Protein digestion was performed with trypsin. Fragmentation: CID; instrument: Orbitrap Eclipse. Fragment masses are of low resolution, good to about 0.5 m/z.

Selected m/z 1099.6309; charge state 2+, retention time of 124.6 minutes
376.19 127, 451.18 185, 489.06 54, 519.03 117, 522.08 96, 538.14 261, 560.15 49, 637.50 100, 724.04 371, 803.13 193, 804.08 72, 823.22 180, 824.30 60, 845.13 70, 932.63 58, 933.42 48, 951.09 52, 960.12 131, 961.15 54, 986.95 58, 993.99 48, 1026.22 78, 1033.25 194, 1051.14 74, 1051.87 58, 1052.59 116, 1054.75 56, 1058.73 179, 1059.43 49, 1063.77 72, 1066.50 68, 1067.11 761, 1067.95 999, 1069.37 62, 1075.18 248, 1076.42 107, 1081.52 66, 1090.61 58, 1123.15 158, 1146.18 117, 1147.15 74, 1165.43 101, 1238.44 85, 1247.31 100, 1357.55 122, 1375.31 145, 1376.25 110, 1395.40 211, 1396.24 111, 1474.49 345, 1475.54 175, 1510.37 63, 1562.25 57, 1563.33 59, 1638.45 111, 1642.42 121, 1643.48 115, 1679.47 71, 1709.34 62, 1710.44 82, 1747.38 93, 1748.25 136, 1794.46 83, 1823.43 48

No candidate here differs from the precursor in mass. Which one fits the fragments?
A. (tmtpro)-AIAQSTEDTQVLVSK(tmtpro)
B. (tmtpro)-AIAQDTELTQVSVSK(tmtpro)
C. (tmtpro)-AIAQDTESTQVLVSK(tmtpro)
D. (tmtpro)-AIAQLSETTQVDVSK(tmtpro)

Pick B, (tmtpro)-AIAQDTELTQVSVSK(tmtpro).

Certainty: 0.99
Ions assigned:
451.18: y1
538.14: y2
724.04: y4
823.22: y5
951.09: y6
1052.59: y7
1165.43: y8
1395.40: y10
1510.37: y11
1638.45: y12
376.19: b1
489.06: b2
560.15: b3
803.13: b5
1033.25: b7
1146.18: b8
1247.31: b9
1375.31: b10
1474.49: b11
1357.55: b10-H2O
1642.42: b13-H2O
804.08: b5 M+1
824.30: y5 M+1
1147.15: b8 M+1
1376.25: b10 M+1
1396.24: y10 M+1
1475.54: b11 M+1
1643.48: b13-H2O M+1